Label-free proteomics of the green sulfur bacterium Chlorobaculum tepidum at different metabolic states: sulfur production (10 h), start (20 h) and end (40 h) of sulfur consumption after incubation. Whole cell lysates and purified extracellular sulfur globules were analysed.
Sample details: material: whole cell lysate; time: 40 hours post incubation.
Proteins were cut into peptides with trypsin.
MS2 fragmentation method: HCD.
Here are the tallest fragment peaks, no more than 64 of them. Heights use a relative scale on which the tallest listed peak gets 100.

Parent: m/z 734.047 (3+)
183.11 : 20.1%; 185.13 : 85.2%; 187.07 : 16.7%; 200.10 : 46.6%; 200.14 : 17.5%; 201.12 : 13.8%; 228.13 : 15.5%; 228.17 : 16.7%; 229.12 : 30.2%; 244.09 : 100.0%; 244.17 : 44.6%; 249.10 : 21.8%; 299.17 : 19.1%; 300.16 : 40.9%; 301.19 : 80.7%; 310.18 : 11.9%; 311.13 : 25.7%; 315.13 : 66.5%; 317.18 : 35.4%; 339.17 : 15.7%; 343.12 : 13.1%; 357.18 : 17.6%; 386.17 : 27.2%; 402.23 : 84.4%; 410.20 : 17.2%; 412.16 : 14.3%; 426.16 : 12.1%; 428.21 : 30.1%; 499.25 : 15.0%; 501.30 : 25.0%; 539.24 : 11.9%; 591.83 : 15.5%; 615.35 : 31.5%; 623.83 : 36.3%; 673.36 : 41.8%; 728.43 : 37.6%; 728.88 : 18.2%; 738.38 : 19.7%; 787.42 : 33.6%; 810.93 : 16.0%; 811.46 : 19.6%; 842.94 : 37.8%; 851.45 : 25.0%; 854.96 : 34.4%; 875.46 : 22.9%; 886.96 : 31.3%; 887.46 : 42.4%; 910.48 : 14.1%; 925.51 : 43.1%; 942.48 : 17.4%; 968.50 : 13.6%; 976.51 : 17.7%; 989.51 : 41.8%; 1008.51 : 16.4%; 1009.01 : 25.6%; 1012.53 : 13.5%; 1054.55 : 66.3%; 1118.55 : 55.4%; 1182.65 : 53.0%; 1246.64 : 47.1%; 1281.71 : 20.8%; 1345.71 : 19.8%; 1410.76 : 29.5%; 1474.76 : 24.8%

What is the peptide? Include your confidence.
{"LADQAQVEVKENM[Oxidation]INVTGPK": "99%"}

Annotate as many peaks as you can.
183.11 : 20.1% int. VT-H2O; 185.13 : 85.2% b2; 187.07 : 16.7% int. AD; 200.10 : 46.6% int. QA; 200.14 : 17.5% int. QV-CO; 201.12 : 13.8% int. VT; 228.13 : 15.5% int. QV; 228.17 : 16.7% int. VK; 229.12 : 30.2% int. VE; 244.09 : 100.0% int. DQ; 244.17 : 44.6% y2; 249.10 : 21.8% unknown; 299.17 : 19.1% y6-H2O^2+; 300.16 : 40.9% b3; 301.19 : 80.7% y3; 310.18 : 11.9% unknown; 311.13 : 25.7% unknown; 315.13 : 66.5% int. ADQ; 317.18 : 35.4% unknown; 339.17 : 15.7% int. QVE-H2O; 343.12 : 13.1% unknown; 357.18 : 17.6% int. QVE; 386.17 : 27.2% int. ADQA; 402.23 : 84.4% y4; 410.20 : 17.2% b4-H2O; 412.16 : 14.3% unknown; 426.16 : 12.1% unknown; 428.21 : 30.1% b4; 499.25 : 15.0% b5; 501.30 : 25.0% y5; 539.24 : 11.9% unknown; 591.83 : 15.5% y11-CH4SO^2+; 615.35 : 31.5% y6; 623.83 : 36.3% y11^2+; 673.36 : 41.8% y12^2+; 728.43 : 37.6% y7; 728.88 : 18.2% y13-H2O^2+; 738.38 : 19.7% unknown; 787.42 : 33.6% y14^2+; 810.93 : 16.0% unknown; 811.46 : 19.6% y8-CH4SO; 842.94 : 37.8% y15-NH3^2+; 851.45 : 25.0% y15^2+; 854.96 : 34.4% y16-CH4SO^2+; 875.46 : 22.9% y8; 886.96 : 31.3% y16^2+; 887.46 : 42.4% y16^2+ isotope; 910.48 : 14.1% unknown; 925.51 : 43.1% y9-CH4SO; 942.48 : 17.4% y17-NH3^2+; 968.50 : 13.6% unknown; 976.51 : 17.7% y18-CH4SO^2+; 989.51 : 41.8% y9; 1008.51 : 16.4% y18^2+; 1009.01 : 25.6% y18^2+ isotope; 1012.53 : 13.5% unknown; 1054.55 : 66.3% y10-CH4SO; 1118.55 : 55.4% y10; 1182.65 : 53.0% y11-CH4SO; 1246.64 : 47.1% y11; 1281.71 : 20.8% y12-CH4SO; 1345.71 : 19.8% y12; 1410.76 : 29.5% y13-CH4SO; 1474.76 : 24.8% y13